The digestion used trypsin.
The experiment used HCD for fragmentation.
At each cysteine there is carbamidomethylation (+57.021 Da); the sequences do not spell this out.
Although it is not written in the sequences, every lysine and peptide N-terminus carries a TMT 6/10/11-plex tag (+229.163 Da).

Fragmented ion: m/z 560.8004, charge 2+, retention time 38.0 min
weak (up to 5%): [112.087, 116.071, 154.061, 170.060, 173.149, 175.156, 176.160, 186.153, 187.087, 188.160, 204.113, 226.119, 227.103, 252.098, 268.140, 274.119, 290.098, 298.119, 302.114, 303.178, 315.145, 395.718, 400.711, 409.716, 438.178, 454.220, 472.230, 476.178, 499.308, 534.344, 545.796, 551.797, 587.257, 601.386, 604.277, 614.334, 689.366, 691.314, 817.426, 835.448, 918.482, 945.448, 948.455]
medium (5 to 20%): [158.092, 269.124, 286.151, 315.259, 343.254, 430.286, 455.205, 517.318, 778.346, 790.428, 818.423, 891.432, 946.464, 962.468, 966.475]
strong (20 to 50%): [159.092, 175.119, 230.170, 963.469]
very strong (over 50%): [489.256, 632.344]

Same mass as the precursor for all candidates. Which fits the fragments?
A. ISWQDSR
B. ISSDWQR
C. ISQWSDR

Selected: B, ISSDWQR. Matching b and y ions: 6 for A, 11 for B and 6 for C.

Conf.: near certain
Peak labels: Imm-R-NH3 (112.087), y1-NH3 (158.092), Imm-W (159.092), y1 (175.119), tag ion (230.170), internal DW-CO (274.119), y2-NH3 (286.151), internal SSD (290.098), internal DW (302.114), y2 (303.178), internal WQ (315.145), a1 (315.259), b1 (343.254), b2 (430.286), y3-NH3 (472.230), internal SSDW (476.178), y3 (489.256), b3-H2O (499.308), b3 (517.318), precursor-H2O^2 (551.797), y4-NH3 (587.257), y4 (604.277), b4-H2O (614.334), b4 (632.344), y5 (691.314), y6 (778.346), a5 (790.428), b5 (818.423)